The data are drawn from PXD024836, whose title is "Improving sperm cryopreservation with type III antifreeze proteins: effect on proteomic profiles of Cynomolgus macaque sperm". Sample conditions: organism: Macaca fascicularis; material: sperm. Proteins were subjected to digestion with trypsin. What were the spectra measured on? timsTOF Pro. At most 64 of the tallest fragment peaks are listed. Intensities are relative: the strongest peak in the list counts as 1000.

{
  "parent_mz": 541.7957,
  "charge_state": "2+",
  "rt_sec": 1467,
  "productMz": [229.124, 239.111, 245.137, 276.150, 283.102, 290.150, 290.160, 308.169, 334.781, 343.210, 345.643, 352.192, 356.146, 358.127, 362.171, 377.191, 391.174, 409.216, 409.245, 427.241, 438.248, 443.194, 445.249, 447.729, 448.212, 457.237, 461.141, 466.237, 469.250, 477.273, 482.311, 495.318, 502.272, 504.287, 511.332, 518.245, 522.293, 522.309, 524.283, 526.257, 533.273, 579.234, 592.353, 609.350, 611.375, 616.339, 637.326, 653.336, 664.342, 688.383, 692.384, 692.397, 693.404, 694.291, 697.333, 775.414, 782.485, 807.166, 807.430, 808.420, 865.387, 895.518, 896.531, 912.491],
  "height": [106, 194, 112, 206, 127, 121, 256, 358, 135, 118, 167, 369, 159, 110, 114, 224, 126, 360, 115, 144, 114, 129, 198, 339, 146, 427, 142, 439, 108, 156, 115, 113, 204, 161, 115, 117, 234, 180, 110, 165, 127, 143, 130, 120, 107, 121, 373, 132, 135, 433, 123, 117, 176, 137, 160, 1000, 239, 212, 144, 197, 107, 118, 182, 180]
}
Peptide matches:
#1 GIHSALLDEK (highly likely, 90%)
Formula: C47H79N13O16
Calculated monoisotopic mass: 1081.5768 Da
Precursor error: +0.1 ppm
Share of listed intensity explained: 34%
Bonds covered: 5 of 9
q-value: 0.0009
Observed mass: 1081.577 Da
Cleavage: one end was not made by the enzyme
Stretches of unproven order: G1-H3, E9-K10
What each peak is:
| m/z | ion |
|---|---|
| 276.150 | y2 |
| 290.160 | b3-H2O |
| 308.169 | b3 |
| 377.191 | b4-H2O |
| 391.174 | y3 |
| 409.216 | int. IHSA |
| 447.729 | y8-H2O++ |
| 466.237 | b5 |
| 533.273 | precursor-NH3++ |
| 688.383 | y6 |
| 692.397 | b7 |
| 775.414 | y7 |
| 807.430 | b8 |